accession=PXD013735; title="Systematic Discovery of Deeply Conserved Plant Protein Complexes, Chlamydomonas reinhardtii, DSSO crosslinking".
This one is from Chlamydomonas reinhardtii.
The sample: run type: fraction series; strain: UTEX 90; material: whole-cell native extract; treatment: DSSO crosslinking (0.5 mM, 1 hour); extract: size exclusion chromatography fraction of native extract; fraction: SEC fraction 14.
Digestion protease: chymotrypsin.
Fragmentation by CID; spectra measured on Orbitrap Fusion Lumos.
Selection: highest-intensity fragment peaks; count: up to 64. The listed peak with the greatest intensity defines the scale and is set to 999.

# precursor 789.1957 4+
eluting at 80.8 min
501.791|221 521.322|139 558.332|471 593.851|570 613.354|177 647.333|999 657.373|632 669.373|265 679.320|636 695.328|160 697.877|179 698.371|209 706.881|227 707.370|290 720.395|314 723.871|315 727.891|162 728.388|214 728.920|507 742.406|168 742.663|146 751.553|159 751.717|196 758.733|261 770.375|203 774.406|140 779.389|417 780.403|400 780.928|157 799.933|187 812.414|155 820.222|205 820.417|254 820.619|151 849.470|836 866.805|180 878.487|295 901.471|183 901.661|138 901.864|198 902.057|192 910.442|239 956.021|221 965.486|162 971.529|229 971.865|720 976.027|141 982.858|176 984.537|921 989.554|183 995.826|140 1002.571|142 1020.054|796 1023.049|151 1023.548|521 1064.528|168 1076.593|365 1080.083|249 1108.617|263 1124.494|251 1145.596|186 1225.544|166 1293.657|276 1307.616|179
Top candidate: IKAAHPGLDVIAGNVVTGAQARRLIEAGADGL (prob. 0.90)
Modifications: none | Chemical formula: C137H233N43O42 | Calculated mass: 3152.7418 Da | Precursor error: +3.8 ppm | Intensity explained: 39% | Bond coverage: 8 of 31 | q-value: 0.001 | Protein match: Inosine-5'-monophosphate dehydrogenase (CHLRE_14g614300v5, A8JAP7) | Position in protein: 285-316 | Protein's organism: Chlamydomonas reinhardtii | Residues the ladder does not order: I1-K2, A3-H5, P6-V10, N14-V15, T17-L32
Fragment assignments:
799.933,y16++
849.470,y17++
956.021,y19++
984.537,y20++
1020.054,y21++
1076.593,y22++
878.487,y27+++
971.529,y30+++
521.322,b5
1002.571,b10
501.791,b10++
558.332,b11++
593.851,b12++
728.920,b15++
976.027,y20-NH3++
613.354,b13-H2O++
720.395,b15-NH3++
971.865,y30+++ 13C